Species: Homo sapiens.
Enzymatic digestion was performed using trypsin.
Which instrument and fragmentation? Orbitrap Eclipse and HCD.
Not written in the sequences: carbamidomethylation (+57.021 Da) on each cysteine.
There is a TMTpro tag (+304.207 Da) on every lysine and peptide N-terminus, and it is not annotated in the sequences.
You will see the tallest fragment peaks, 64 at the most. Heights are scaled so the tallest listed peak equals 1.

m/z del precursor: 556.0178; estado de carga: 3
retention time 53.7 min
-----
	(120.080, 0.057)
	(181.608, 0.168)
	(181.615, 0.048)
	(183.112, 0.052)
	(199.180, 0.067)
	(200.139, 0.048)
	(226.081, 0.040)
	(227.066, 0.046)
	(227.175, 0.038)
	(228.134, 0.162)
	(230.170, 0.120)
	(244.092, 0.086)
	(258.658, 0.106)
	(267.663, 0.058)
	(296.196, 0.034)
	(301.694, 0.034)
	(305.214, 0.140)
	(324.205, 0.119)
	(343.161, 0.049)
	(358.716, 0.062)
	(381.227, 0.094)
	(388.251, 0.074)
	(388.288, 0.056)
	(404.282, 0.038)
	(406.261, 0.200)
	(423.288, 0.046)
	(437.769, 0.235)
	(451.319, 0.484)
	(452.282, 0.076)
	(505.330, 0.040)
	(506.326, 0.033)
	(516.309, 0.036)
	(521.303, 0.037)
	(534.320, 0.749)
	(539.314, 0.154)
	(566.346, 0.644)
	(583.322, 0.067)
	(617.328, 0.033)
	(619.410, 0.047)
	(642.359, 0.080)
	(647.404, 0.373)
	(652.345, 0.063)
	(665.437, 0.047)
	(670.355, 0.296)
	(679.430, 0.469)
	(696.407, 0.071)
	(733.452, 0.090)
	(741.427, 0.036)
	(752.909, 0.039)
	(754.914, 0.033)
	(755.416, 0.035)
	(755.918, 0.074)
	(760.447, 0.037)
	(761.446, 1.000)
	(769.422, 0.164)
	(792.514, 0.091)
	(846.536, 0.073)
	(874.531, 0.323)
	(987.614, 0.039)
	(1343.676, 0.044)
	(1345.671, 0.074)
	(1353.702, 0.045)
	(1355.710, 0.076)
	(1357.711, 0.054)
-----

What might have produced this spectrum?
TQLNLLLDK (high)

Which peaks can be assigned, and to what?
{"761.446": "b4", "534.320": "b2", "566.346": "y2", "451.319": "y1", "679.430": "y3", "647.404": "b3", "874.531": "b5", "406.261": "b1", "228.134": "LN internal", "305.214": "cleaved tag", "792.514": "y4", "733.452": "a4", "388.251": "y4-17^2", "846.536": "a5", "199.180": "LL-28 internal", "200.139": "LN-28 internal", "619.410": "a3", "987.614": "b6", "227.175": "LL internal", "516.309": "b2-18", "506.326": "a2"}

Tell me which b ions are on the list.
b1, b2, b3, b4, b5 and b6.